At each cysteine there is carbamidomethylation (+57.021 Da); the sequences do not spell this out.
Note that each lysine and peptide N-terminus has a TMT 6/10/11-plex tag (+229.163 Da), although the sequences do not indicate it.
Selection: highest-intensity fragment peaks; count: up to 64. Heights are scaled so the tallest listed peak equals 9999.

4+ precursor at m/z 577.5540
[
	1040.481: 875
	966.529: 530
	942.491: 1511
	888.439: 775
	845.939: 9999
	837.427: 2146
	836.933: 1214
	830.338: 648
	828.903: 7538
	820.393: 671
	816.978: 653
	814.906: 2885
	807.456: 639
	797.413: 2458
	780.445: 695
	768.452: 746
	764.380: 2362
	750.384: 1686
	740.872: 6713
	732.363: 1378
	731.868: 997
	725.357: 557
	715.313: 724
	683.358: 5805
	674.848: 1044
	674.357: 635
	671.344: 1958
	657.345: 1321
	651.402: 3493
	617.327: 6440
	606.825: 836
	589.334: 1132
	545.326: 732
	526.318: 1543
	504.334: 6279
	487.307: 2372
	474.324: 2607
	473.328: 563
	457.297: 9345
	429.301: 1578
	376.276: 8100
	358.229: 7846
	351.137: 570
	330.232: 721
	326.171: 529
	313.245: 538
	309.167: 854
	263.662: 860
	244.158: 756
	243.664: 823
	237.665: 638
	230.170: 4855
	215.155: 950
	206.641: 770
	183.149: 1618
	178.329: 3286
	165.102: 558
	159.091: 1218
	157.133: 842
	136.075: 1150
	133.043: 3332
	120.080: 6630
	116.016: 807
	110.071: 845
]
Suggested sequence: QVCPLDNREWEFQK, probability 99%
Mods: only the fixed ones
Molecular formula: C97[13C]8H161N25[15N]2O29S
Theoretical neutral mass: 2306.1883 Da
Error: -0.6 ppm
Explained intensity: 78%
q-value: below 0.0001
Measured neutral mass: 2306.187 Da
Residues the ladder does not order: N7-R8
Labelled peaks:
[
	1040.481: 875 (none)
	966.529: 530 (y5)
	942.491: 1511 (b6)
	888.439: 775 (none)
	845.939: 9999 (y11(2+))
	837.427: 2146 (y11-NH3(2+))
	836.933: 1214 (y11-H2O(2+))
	830.338: 648 (none)
	828.903: 7538 (b11(2+))
	820.393: 671 (b11-NH3(2+))
	816.978: 653 (none)
	814.906: 2885 (none)
	807.456: 639 (none)
	797.413: 2458 (y10(2+))
	780.445: 695 (y4)
	768.452: 746 (none)
	764.380: 2362 (b10(2+))
	750.384: 1686 (none)
	740.872: 6713 (y9(2+))
	732.363: 1378 (y9-NH3(2+))
	731.868: 997 (y9-H2O(2+))
	725.357: 557 (PLDNRE internal)
	715.313: 724 (none)
	683.358: 5805 (y8(2+))
	674.848: 1044 (y8-NH3(2+))
	674.357: 635 (y8-H2O(2+))
	671.344: 1958 (b9(2+))
	657.345: 1321 (none)
	651.402: 3493 (y3)
	617.327: 6440 (b3)
	606.825: 836 (b8(2+))
	589.334: 1132 (a3)
	545.326: 732 (none)
	526.318: 1543 (none)
	504.334: 6279 (y2)
	487.307: 2372 (y2-NH3)
	474.324: 2607 (none)
	473.328: 563 (none)
	457.297: 9345 (b2)
	429.301: 1578 (a2)
	376.276: 8100 (y1)
	358.229: 7846 (b1)
	351.137: 570 (none)
	330.232: 721 (a1)
	326.171: 529 (PLD internal)
	313.245: 538 (none)
	309.167: 854 (none)
	263.662: 860 (none)
	244.158: 756 (y2-NH3(2+))
	243.664: 823 (none)
	237.665: 638 (none)
	230.170: 4855 (tag ion)
	215.155: 950 (none)
	206.641: 770 (none)
	183.149: 1618 (none)
	178.329: 3286 (none)
	165.102: 558 (none)
	159.091: 1218 (imm W)
	157.133: 842 (none)
	136.075: 1150 (none)
	133.043: 3332 (imm C(cam))
	120.080: 6630 (imm F)
	116.016: 807 (none)
	110.071: 845 (none)
]

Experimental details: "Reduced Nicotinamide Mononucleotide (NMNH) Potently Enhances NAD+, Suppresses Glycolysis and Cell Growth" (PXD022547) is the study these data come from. Derived from Homo sapiens. Recorded for this sample: material: cultured cells. Digest: trypsin. Recorded with HCD fragmentation (instrument: Orbitrap Fusion Lumos).